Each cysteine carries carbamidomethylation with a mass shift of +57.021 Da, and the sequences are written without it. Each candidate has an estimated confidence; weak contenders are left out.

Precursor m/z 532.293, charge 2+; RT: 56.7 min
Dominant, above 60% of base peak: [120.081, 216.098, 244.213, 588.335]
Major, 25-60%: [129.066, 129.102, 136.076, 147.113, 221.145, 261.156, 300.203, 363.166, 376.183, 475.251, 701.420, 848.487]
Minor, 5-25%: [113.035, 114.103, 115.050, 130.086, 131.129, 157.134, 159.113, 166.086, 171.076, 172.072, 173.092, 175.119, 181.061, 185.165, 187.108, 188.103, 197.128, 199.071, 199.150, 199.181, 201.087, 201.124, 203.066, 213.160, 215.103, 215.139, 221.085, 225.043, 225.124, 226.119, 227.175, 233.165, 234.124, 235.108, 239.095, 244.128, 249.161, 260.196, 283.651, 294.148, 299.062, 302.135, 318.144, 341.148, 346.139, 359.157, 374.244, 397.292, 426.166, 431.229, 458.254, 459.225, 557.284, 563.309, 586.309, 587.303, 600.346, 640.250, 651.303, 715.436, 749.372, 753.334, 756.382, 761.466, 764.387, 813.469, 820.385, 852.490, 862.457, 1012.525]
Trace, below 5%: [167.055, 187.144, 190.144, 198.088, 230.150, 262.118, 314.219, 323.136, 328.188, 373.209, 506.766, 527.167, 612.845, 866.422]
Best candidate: TNFLIVDNK
Assignment confidence: 0.99
Mods: none; Calculated monoisotopic mass: 1062.5710 Da; Cleavages seen: 7 of 8; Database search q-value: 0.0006; Source protein: V-type proton ATPase subunit F (EHI_007940, C4LYD1); Protein positions: 48-56; Species: Entamoeba histolytica; Observed mass: 1062.571 Da; Order not fixed by the main ion series: T1-N2
Annotated peaks:
120.081	immonium F
129.102	y1-H2O
130.086	y1-NH3
147.113	y1
188.103	a2
198.088	b2-H2O
199.071	b2-NH3
216.098	b2
244.128	y2-NH3
261.156	y2
328.188	int(IVD)
346.139	b3-NH3
359.157	y3-NH3
363.166	b3
374.244	int(FLI)
376.183	y3
459.225	b4-NH3
475.251	y4
588.335	y5
701.420	y6
848.487	y7

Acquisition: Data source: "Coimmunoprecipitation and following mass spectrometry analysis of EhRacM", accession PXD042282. The biological source of the sample is Entamoeba histolytica HM-1:IMSS. Sample details: strain: HM-1:IMSS; material: trophozoites; genotype: empty vector (pEhEx-HA mock); treatment: DSP crosslinking; medium: BIS medium; extract: anti-HA co-immunoprecipitation eluate. The digestion used trypsin. MS/MS acquired on Orbitrap Fusion Lumos.